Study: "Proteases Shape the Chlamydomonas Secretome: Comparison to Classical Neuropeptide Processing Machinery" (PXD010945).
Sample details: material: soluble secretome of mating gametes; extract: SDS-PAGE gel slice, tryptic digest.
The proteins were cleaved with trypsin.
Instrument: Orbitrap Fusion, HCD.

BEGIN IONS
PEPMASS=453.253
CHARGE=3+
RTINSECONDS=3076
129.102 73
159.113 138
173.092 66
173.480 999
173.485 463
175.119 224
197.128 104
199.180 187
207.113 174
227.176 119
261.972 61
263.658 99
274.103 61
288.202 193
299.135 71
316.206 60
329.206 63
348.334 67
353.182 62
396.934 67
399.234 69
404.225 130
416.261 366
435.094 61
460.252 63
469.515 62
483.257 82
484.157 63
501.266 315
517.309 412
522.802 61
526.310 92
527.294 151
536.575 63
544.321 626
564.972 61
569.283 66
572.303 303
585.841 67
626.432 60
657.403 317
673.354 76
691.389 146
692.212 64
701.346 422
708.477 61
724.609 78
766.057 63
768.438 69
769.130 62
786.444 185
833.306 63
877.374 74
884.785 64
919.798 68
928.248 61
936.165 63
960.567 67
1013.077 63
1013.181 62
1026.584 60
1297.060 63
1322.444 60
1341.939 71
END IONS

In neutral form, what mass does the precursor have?
Applying (m/z − 1.00728) × 3 yields 1356.737 Da.

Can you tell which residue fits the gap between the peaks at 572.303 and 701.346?
The match is glutamate (E): gap 129.043, residue mass 129.043.

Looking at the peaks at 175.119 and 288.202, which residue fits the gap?
The difference is 113.083, which corresponds to leucine or isoleucine (L/I), residue mass 113.084.

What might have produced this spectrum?
KVSDAAELQQLR
Confidence in the match: 99%

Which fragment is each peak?
175.119 is y_1; 288.202 is y_2; 416.261 is y_3; 544.321 is y_4; 657.403 is y_5; 329.206 is y_5^2; 786.444 is y_6; 501.266 is b_5; 572.303 is b_6; 701.346 is b_7; 399.234 is y_3-NH3; 526.310 is y_4-H2O; 527.294 is y_4-NH3; 768.438 is y_6-H2O; 483.257 is b_5-H2O; 673.354 is a_7; 274.103 is internal SDA

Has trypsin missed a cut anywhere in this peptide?
The enzyme failed to cut after K1, giving a count of 1.

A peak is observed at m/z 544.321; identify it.
m/z 544.321, ion y_4, the last 4 residues (QQLR), charge 1+.